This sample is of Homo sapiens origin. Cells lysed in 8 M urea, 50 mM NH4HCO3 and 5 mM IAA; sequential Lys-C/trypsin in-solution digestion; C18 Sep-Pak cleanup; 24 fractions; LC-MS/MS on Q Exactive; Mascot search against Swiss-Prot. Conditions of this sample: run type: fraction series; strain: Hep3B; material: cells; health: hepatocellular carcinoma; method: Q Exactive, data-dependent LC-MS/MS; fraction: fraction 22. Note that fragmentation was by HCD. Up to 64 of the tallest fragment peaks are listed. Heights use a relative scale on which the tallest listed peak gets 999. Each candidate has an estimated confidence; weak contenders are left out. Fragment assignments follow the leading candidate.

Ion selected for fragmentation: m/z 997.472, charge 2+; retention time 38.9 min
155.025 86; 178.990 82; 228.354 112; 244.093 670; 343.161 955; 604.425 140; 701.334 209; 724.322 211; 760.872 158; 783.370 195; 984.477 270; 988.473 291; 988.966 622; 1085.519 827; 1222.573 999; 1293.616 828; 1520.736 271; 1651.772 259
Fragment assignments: b2 at 244.093 | b3 at 343.161 | b6 at 701.334 | y5 at 724.322 | y12++ at 760.872 | y7 at 984.477 | p-H2O++ at 988.473 | p-NH3++ at 988.966 | y8 at 1085.519 | y9 at 1222.573 | y10 at 1293.616 | y12 at 1520.736 | y13 at 1651.772
Ranking:
* NEVMNLAHTFLQNFC[Carbamidomethyl]R, confident, 99%
Formula: C86H132N26O25S2
Monoisotopic mass: 1992.9298 Da
Species: Homo sapiens
Observed mass: 1992.929 Da
Residues whose order the peaks leave open: N1-E2, N5-L6, F10-L11, Q12-R16